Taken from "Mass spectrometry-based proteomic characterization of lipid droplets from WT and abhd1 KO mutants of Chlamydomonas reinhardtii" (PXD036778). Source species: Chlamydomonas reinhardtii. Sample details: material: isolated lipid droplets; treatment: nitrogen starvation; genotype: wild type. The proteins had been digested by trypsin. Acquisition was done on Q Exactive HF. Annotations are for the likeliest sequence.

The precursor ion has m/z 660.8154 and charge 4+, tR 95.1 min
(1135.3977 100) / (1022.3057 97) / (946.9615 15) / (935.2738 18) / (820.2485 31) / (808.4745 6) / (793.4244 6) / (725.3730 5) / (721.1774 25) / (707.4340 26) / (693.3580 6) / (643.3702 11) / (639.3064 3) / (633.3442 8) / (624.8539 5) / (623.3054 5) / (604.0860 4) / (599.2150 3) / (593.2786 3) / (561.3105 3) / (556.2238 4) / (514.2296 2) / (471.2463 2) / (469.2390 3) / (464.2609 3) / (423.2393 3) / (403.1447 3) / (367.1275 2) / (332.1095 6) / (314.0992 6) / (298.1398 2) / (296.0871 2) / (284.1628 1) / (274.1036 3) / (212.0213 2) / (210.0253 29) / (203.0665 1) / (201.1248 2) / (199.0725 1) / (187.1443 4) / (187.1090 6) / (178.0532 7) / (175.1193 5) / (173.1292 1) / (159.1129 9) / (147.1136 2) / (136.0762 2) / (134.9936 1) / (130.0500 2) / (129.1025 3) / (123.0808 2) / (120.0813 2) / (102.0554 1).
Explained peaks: 175.1193 -> y1 +R, 707.4340 -> y6, 808.4745 -> y7 +T, 725.3730 -> y12²⁺, 946.9615 -> y16²⁺, 130.0500 -> b1 +[Acetyl]-S, 332.1095 -> b3 +SD, 403.1447 -> b4 +A, 423.2393 -> y3-NH3, 464.2609 -> y8-H2O²⁺, 199.0725 -> b2-H2O, 314.0992 -> b3-H2O, 102.0554 -> a1
Peptide call: [Acetyl]-SSDAMTINESLM[Oxidation]EVEHTPAVHKR (90%)
Modifications: acetylation on the N-terminus and oxidation on M12 | Formula: C109H178N32O40S2 | Monoisotopic mass: 2639.2320 Da | Precursor error: +0.2 ppm | Matched intensity: 16% | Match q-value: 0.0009 | Order not shown by the fragments: S2-D3, M5-I7, N8-L11, M12-H16, P18-K22